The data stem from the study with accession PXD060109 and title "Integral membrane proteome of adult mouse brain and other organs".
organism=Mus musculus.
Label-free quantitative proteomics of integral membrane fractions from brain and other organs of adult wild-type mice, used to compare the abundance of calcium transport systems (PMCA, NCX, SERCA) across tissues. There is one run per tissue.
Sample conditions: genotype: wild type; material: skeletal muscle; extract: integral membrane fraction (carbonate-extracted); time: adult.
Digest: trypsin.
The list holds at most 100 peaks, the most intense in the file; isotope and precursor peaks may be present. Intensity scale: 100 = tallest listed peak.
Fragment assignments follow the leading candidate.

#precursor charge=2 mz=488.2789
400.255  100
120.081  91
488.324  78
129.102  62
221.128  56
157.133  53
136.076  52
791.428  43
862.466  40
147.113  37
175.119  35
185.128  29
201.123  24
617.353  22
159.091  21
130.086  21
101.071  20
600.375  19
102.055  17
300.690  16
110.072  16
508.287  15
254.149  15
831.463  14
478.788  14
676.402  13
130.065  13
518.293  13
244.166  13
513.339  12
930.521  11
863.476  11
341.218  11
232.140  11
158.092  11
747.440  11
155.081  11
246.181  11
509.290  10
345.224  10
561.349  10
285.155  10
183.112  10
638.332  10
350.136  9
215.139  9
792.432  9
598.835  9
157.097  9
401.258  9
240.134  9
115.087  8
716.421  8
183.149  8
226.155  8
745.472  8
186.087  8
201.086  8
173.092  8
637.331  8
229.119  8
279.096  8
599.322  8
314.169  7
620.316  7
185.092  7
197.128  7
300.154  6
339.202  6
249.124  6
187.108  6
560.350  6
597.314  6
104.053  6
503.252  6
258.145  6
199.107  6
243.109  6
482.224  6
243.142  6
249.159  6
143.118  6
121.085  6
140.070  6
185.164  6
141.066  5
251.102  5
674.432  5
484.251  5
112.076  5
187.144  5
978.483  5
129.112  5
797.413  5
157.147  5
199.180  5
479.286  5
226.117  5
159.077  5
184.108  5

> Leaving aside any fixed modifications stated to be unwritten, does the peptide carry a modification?
Modifications to report: none.

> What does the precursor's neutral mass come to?
Applying (m/z − 1.00728) × 2 yields 974.543 Da.

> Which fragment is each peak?
129.102 (y1-H2O), 130.086 (y1-NH3), 136.076 (immonium Y), 147.113 (y1), 157.133 (a2), 185.128 (b2), 246.181 (y2), 254.149 (internal PGV), 300.154 (b3), 350.136 (internal ADY), 400.255 (y4), 401.258 (y4 isotope), 513.339 (y5), 676.402 (y6), 791.428 (y7), 792.432 (y7 isotope), 862.466 (y8), 863.476 (y8 isotope)

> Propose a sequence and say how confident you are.
#1 IADYLPGVK	99%

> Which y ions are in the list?
y1, y2, y4, y5, y6, y7 and y8.

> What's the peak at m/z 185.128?
Ion: b2. m/z: 185.128. Corresponds to the first 2 residues (IA), charge 1+.

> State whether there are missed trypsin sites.
There are none.

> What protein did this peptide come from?
Monocarboxylate transporter 10 (Slc16a10, Q3U9N9), residues 346 to 354.